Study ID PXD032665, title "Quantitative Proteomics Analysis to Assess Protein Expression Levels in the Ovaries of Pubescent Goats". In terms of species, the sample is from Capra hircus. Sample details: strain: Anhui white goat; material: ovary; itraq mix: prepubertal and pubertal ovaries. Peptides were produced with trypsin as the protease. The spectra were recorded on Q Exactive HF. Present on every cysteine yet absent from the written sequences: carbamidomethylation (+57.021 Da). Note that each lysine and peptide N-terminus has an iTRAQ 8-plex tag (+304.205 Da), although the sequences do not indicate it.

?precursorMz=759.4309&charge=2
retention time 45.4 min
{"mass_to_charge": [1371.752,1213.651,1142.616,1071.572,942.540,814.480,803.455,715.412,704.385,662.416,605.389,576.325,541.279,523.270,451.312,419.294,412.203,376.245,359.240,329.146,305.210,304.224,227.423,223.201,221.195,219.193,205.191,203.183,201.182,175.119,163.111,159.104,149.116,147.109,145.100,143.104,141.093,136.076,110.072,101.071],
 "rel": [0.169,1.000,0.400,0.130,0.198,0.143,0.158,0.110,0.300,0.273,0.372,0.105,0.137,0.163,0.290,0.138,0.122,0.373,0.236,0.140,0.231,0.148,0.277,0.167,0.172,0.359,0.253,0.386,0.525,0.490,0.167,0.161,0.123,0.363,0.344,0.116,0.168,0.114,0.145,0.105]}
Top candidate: AAEQVVQEALR
Certainty: high
Modified residues: only the fixed ones
Formula: C58[13C]7H112N19[15N]O21
Calculated monoisotopic mass: 1516.8516 Da
Error: -2.9 ppm
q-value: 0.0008
Source protein: Huntingtin-interacting protein 1 (HIP1, A0A8C2S0Y4)
Protein positions: 633-643
Taxon: Capra hircus
Neutral mass: 1516.847 Da
Peak annotations: Imm-Q 101.07; y1 175.12; intact tag 305.21; internal-AEQ 329.15; y3 359.24; b1 376.25; a2 419.29; b3 576.33; b4 704.39; y6 715.41; b5 803.46; y7 814.48; y8 942.54; y9 1071.57; y10 1142.62; b9-NH3 1213.65